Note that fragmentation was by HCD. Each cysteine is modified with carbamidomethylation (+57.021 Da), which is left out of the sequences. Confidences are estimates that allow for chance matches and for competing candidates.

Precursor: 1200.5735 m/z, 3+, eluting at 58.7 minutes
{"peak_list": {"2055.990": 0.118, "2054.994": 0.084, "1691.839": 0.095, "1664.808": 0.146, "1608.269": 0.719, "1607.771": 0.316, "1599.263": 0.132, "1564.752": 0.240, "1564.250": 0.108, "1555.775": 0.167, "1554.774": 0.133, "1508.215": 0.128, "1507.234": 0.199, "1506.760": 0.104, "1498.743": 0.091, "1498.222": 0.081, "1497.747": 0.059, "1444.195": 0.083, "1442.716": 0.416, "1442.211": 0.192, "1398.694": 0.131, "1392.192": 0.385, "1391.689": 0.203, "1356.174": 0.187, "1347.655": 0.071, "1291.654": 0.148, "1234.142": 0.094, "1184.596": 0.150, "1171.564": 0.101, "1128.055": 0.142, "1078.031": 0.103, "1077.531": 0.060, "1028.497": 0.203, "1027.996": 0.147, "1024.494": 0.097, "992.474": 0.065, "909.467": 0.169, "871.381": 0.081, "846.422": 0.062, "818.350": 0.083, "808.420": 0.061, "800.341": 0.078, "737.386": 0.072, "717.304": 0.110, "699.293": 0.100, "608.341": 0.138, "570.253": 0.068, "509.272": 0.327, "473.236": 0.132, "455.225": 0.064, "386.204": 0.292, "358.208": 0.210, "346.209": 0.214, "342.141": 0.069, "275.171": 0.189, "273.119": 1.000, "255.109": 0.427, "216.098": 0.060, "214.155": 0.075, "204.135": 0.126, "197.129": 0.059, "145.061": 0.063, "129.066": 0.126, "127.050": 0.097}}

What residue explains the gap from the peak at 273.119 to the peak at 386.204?
Observed 113.085, residue mass 113.084, matched to leucine or isoleucine (L/I).

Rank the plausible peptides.
GSQISDETAEDVLTVAYEHGVNLFDTAEVYAAGK (prob. 0.99)

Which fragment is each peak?
127.050 [b2-H2O] | 129.066 [int AG] | 145.061 [b2] | 204.135 [y2] | 216.098 [int SQ] | 255.109 [b3-H2O] | 273.119 [b3] | 275.171 [y3] | 346.209 [y4] | 358.208 [a4] | 386.204 [b4] | 455.225 [b5-H2O] | 473.236 [b5] | 509.272 [y5] | 570.253 [b6-H2O] | 608.341 [y6] | 699.293 [b7-H2O] | 717.304 [b7] | 737.386 [y7] | 800.341 [b8-H2O] | 808.420 [y8] | 818.350 [b8] | 846.422 [y16++] | 871.381 [b9-H2O] | 909.467 [y9] | 992.474 [y18++] | 1024.494 [y10] | 1027.996 [y19++] | 1028.497 [y19++ isotope] | 1077.531 [y20++] | 1078.031 [y20++ isotope] | 1128.055 [y21++] | 1171.564 [y11] | 1184.596 [y22++] | 1234.142 [y23++] | 1291.654 [y24++] | 1347.655 [y25-NH3++] | 1356.174 [y25++] | 1391.689 [y26++] | 1392.192 [y26++ isotope] | 1398.694 [y13] | 1442.211 [y27++] | 1442.716 [y27++ isotope] | 1497.747 [y14] | 1498.222 [y28-NH3++] | 1498.743 [y14 isotope] | 1554.774 [y15] | 1555.775 [y15 isotope] | 1564.250 [y29++] | 1564.752 [y29++ isotope] | 1607.771 [y30++] | 1608.269 [y30++ isotope] | 1691.839 [y16] | 2054.994 [y19] | 2055.990 [y19 isotope]

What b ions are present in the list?
b2, b3, b4, b5, b7 and b8.